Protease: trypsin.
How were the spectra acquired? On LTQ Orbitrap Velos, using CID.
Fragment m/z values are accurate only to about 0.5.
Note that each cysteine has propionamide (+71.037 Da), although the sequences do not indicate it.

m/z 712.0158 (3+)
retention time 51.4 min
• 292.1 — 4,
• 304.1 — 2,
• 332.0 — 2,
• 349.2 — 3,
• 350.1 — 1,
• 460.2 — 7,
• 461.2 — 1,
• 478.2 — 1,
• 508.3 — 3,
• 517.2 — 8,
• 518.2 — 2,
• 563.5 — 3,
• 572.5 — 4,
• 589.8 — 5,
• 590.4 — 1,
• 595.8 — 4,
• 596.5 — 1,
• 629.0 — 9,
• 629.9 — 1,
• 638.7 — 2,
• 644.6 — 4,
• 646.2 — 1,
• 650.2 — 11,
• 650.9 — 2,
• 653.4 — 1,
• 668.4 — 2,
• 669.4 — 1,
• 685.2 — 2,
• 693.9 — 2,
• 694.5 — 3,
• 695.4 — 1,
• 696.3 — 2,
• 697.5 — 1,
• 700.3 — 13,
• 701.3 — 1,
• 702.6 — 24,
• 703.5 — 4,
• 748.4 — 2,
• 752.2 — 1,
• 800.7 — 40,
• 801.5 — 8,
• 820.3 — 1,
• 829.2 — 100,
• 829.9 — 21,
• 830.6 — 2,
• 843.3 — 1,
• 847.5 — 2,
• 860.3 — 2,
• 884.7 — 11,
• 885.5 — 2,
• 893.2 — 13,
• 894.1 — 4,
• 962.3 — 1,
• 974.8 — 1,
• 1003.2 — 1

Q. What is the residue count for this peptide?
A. Its length is 19 residues.

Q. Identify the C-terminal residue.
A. Lysine (K).

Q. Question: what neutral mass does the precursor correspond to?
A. (m/z − 1.00728) × 3 = 2133.026 Da.

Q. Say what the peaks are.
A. 829.2 is y(15)++ | 800.7 is y(14)++ | 702.6 is y(12)++ | 893.2 is y(16)++ or b(16)-H2O++ | 650.2 is y(17)+++ | 629.0 is y(11)++ | 517.2 is b(5)-H2O | 460.2 is b(4)-H2O | 595.8 is y(16)+++ | 572.5 is y(10)++ | 508.3 is y(9)++ | 518.2 is b(5)-H2O M+1 | 461.2 is b(4)-H2O M+1

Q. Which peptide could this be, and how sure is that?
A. EGYQGPVFIQGDHFQVNAK
Est. probability: 99%